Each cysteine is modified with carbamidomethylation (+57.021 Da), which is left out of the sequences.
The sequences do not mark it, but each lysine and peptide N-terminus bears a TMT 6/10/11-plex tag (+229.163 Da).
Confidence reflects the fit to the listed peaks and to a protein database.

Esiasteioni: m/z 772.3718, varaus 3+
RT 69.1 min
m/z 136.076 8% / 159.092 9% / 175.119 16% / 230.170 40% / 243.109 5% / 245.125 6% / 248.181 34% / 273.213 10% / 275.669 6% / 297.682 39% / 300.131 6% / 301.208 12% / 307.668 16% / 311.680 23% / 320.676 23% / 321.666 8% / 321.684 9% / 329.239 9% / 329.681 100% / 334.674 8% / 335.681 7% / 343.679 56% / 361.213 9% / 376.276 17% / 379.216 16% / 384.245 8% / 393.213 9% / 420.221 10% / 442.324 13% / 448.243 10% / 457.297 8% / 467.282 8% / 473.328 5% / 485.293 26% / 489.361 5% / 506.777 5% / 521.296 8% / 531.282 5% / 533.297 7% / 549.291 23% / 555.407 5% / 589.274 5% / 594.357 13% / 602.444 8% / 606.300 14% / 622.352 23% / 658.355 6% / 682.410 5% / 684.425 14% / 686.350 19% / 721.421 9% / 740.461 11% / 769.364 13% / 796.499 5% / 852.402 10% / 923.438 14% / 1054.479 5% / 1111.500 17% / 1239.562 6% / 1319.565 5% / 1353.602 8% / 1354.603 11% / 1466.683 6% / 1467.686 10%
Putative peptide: AM[Oxidation]THVINQGM[Oxidation]AMYWGTSR, 65%; or AM[Oxidation]THVINQGMAM[Oxidation]YWGTSR, 35%
Observed mass: 2314.094 Da
What each peak is (best match): y1 at 175.12; y4 at 420.22; y5 at 606.30; y6 at 769.36; b1 at 301.21; b2 at 448.24; b3 at 549.29; b4 at 686.35; b4 2+ at 343.68; b5 2+ at 393.21; b7 2+ at 506.78; y2-NH3 at 245.13; y5-NH3 at 589.27; y9-CH4SO at 1054.48; y10-CH4SO at 1111.50; y11-CH4SO at 1239.56; y12-CH4SO at 1353.60; y13-CH4SO at 1466.68; b2-CH4SO at 384.25; b3-CH4SO at 485.29; b3-H2O at 531.28; b4-CH4SO at 622.35; b4-H2O 2+ at 334.67; b5-CH4SO at 721.42; a1 at 273.21; a3 at 521.30; a4 at 658.36; int. NQG at 300.13; immonium Y at 136.08; immonium W at 159.09; tag ion at 230.17; y12-CH4SO iso1 at 1354.60; y13-CH4SO iso1 at 1467.69

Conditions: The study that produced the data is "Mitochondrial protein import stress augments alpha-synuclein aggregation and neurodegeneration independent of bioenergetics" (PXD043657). The sample was prepared from Mus musculus. Recorded for this sample: material: spinal cord, Triton X-100 insoluble fraction; extract: 0.5% Triton X-100 insoluble fraction. Digestion: trypsin. MS instrument: Orbitrap Fusion Lumos.